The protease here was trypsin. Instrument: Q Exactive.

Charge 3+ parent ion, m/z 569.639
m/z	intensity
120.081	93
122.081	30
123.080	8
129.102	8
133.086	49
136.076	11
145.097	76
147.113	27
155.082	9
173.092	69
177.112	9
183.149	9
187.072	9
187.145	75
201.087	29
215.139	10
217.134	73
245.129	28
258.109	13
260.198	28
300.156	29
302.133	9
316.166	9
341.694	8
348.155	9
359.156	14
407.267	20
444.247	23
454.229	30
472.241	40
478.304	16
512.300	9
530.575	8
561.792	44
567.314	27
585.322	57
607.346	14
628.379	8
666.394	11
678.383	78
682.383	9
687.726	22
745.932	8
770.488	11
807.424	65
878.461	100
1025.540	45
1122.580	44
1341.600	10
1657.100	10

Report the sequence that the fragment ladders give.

Precursor m/z 569.639 at 3+ works out to 1705.895 Da neutral mass.

The y-ion series, read from the C-terminus, with a start of 19.018 (water plus a proton):
y1 147.113: +128.095 = K
y2 260.198: +113.085 = L/I
y3 407.267: +147.069 = F
y4 478.304: +71.037 = A
y5 607.346: +129.042 = E
y6 678.383: +71.037 = A
y7 807.424: +129.041 = E
y8 878.461: +71.037 = A
y9 1025.540: +147.079 = F
y10 1122.580: +97.040 = P
From the last y ion to the whole peptide (MH+): 584.32 = a gap, not read here

b-ion ladder, read starting at the N-terminus, from a single proton (1.007):
b2 173.092: +172.085 = possibly A + T (order not shown)
b3 302.133: +129.041 = E
b4 359.156: +57.023 = G
b5 472.241: +113.085 = L/I
b6 585.322: +113.081 = L/I
b7 682.383: +97.061 = P

Sequence with mass gaps: {172.085}EGLLPFAEAEAFLK. Any L could be I.

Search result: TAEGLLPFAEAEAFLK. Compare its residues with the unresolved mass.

- TA: calculated 172.085, observed 172.085
Peptide mass: 1705.893 Da (calculated).

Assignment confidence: 0.99
Fragment assignments: 147.113 y1, 260.198 y2, 407.267 y3, 478.304 y4, 607.346 y5, 678.383 y6, 807.424 y7, 878.461 y8, 1025.540 y9, 1122.580 y10, 561.792 y10^2, 173.092 b2, 302.133 b3, 359.156 b4, 472.241 b5, 585.322 b6, 682.383 b7, 129.102 y1-18, 155.082 b2-18, 454.229 b5-18, 567.314 b6-18, 145.097 a2, 444.247 a5, 187.072 internal EG, 201.087 internal AE, 217.134 internal PF-28, 245.129 internal PF, 258.109 internal AEG, 300.156 internal EGL, 316.166 internal PFA, 348.155 internal FAE, 120.081 immonium F